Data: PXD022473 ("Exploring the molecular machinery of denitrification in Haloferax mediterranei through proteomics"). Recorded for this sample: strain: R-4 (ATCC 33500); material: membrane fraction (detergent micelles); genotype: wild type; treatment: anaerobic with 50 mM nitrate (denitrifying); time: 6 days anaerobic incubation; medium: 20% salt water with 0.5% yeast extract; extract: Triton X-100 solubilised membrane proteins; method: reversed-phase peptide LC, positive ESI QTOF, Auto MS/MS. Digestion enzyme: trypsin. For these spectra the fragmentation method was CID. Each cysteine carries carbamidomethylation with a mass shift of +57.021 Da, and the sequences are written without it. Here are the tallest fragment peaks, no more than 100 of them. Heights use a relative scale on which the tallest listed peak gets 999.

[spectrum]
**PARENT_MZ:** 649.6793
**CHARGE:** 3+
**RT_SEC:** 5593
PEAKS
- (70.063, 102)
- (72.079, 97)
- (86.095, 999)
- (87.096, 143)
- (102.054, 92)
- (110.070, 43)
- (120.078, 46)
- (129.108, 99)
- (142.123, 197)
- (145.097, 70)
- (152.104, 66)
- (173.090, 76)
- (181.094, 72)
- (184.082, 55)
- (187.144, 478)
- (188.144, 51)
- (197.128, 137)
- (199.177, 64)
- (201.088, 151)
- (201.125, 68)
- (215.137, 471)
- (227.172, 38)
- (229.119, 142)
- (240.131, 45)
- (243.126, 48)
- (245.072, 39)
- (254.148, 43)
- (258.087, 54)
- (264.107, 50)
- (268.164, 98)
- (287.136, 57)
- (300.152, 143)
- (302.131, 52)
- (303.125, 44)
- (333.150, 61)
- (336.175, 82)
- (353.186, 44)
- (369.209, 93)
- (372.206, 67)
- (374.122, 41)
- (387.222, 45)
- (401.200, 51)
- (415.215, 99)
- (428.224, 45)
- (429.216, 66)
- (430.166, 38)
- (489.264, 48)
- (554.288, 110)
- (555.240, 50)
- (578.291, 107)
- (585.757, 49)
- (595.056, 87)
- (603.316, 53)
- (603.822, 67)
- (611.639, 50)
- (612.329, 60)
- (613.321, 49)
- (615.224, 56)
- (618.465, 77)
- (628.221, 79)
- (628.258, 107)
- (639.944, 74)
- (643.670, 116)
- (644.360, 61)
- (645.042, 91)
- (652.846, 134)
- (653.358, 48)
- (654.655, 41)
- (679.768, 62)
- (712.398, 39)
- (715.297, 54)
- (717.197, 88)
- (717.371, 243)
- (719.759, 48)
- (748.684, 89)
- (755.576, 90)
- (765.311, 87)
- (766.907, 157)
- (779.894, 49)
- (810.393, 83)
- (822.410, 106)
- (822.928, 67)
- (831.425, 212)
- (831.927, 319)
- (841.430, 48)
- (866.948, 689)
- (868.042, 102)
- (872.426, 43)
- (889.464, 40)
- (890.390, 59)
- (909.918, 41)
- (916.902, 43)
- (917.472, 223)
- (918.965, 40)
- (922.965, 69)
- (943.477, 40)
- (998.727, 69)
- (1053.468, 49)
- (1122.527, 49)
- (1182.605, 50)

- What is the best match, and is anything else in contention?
  LTAEVEVVEALAEDRFR
Posterior probability: 99%

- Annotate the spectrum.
  * 489.264 = y8^2
* 603.316 = y10^2 +VE
* 652.846 = y11^2 +V
* 717.371 = y12^2 +E
* 766.907 = y13^2 +V
* 831.425 = y14^2 +E
* 866.948 = y15^2 +A
* 917.472 = y16^2 +T
* 215.137 = b2 +LT
* 415.215 = b4 +AE
* 889.464 = y7-NH3
* 822.410 = y14-H2O^2
* 822.928 = y14-NH3^2
* 197.128 = b2-H2O
* 268.164 = b3-H2O
* 187.144 = a2
* 387.222 = a4
* 643.670 = precursor-H2O^3
* 201.088 = internal AE
* 201.125 = internal EV-CO
* 229.119 = internal EV
* 300.152 = internal AEV
* 401.200 = internal TAEV
* 72.079 = immonium V
* 86.095 = immonium L/I
* 102.054 = immonium E
* 120.078 = immonium F
* 603.822 = y10^2 iso1
* 831.927 = y14^2 iso1

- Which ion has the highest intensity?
  Ion: immonium L/I. m/z: 86.095. Corresponds to the immonium ion of leucine or isoleucine.